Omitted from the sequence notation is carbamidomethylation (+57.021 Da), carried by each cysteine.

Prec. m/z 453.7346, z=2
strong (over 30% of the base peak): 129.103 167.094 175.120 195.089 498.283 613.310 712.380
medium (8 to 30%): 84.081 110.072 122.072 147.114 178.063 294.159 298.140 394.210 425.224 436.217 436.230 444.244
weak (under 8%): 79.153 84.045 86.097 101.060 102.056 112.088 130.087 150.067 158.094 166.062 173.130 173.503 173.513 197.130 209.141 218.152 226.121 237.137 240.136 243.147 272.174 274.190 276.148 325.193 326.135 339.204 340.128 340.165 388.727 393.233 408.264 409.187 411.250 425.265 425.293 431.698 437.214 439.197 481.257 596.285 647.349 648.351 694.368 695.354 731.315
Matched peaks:
ion	m/z
y1+	175.120
y2+	274.190
y3+	411.250
y4+	498.283
y5+	613.310
y6+	712.380
y7++	425.224
b2+	195.089
b3+	294.159
b4+	409.187
y1-NH3+	158.094
y4-NH3+	481.257
y5-NH3+	596.285
y6-H2O+	694.368
y6-NH3+	695.354
b3-H2O+	276.148
a2+	167.094
internal HV-CO	209.141
internal HV	237.137
internal DSH	340.128
internal HVDS	439.197
immonium H	110.072
immonium R-NH3	112.088
Plausible peptides:
* GHVDSHVR, probability 99%
Molecular formula: C37H59N15O12; Calculated mass: 905.4468 Da; Precursor mass error: +8.7 ppm; Intensity explained: 58%; Bond coverage: 7 of 7; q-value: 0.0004; From protein: Glycerol-3-phosphate dehydrogenase [NAD(+)] 1 (GPD1, Q00055); Residues whose order the peaks leave open: none

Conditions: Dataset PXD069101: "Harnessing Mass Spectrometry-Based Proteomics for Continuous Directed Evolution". The analysed material came from Saccharomyces cerevisiae. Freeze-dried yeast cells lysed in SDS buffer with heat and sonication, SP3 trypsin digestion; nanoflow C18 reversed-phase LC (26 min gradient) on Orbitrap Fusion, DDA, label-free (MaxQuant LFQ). Recorded for this sample: method: nano C18 LC, Orbitrap Fusion DDA, label-free. The peptides result from digestion with trypsin. Fragmentation technique: HCD.